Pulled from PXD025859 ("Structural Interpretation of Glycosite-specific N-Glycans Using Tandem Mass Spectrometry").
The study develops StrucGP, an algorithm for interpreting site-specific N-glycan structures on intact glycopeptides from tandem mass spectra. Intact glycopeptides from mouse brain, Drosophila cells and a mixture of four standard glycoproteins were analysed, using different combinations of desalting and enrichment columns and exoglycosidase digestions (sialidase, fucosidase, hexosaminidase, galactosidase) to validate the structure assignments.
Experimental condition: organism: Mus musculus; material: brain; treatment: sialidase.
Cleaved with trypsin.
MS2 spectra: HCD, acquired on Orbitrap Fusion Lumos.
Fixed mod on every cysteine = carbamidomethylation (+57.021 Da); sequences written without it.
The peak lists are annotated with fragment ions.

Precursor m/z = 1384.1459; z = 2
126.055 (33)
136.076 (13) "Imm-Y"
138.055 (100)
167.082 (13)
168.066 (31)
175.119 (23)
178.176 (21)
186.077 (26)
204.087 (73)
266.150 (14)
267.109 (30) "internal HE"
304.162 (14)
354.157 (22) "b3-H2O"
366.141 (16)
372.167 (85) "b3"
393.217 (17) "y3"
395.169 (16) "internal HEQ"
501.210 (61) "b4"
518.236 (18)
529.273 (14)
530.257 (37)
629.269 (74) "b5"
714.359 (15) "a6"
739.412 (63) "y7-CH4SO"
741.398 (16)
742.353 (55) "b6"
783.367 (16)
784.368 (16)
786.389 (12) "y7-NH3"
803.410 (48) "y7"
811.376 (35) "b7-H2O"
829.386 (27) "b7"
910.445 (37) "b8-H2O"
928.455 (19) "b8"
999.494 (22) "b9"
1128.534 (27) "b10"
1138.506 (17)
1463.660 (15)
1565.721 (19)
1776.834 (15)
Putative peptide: AYHEQLSVAEITN(deam)ACFEPANQM(ox)VK (prob. 65%); alternatively AYHEQLSVAEITNACFEPANQM(ox)VK selected as M+1 (prob. 10%)
Observed mass: 2766.277 Da